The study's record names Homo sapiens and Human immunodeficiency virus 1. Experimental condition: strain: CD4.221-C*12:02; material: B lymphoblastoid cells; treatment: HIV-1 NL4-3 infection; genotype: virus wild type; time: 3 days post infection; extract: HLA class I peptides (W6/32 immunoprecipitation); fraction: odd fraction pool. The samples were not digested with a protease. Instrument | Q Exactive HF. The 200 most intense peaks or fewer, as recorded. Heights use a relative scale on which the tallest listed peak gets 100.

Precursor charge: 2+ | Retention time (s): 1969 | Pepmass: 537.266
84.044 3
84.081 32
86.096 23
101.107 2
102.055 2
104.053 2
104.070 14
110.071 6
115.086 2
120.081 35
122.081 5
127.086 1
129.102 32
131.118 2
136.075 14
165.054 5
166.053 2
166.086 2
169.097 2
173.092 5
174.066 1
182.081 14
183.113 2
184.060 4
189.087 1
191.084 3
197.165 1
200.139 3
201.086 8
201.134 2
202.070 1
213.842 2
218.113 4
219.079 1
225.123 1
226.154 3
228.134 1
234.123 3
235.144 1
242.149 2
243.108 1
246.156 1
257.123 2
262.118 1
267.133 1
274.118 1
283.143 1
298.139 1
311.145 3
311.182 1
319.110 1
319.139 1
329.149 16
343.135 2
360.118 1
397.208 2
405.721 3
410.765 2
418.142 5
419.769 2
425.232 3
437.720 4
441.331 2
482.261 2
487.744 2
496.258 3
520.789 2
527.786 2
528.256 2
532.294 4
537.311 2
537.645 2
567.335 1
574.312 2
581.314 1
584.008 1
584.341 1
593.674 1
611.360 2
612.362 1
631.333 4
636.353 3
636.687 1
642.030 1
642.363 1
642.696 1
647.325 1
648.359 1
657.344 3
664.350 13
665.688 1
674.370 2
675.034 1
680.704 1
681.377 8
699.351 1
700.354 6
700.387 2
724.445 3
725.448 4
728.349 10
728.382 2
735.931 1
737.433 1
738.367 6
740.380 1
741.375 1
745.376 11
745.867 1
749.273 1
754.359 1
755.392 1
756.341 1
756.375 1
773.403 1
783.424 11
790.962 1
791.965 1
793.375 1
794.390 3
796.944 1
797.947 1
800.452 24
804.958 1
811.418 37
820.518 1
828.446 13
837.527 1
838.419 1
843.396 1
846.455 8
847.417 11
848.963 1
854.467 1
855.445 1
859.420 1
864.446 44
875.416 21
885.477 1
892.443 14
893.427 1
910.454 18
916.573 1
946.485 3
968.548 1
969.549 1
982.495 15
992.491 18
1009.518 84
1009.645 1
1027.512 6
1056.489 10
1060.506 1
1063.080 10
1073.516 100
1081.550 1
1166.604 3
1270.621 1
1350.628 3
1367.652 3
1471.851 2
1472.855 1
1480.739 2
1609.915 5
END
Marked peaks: 182.08: y1 | 329.15: y2 | 699.35: y6 | 855.45: y7 | 219.08: b2 | 574.31: b5 | 631.33: b6 | 745.38: b7 | 892.44: b8 | 838.42: y7-17 | 311.18: b3-64 | 567.34: b6-64 | 681.38: b7-64 | 728.35: b7-17 | 828.45: b8-64 | 875.42: b8-17 | 437.72: b8-18^2 | 191.08: a2 | 864.45: a8 | 528.26: precursor-18^2 | 1073.52: precursor | 84.08: immonium K-17 | 101.11: immonium K | 104.05: immonium M | 120.08: immonium F | 136.08: immonium Y
Peptide call: M[+15.9949]ARKAGNFY
Estimated confidence: 98%
Molecular formula: C47H72N14O13S
Theoretical neutral mass: 1072.5124 Da
Matched intensity: 39%
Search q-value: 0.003
Taxon: Homo sapiens
Precursor neutral mass: 1072.517 Da
Residues whose order the peaks leave open: M1-A2, K4-A5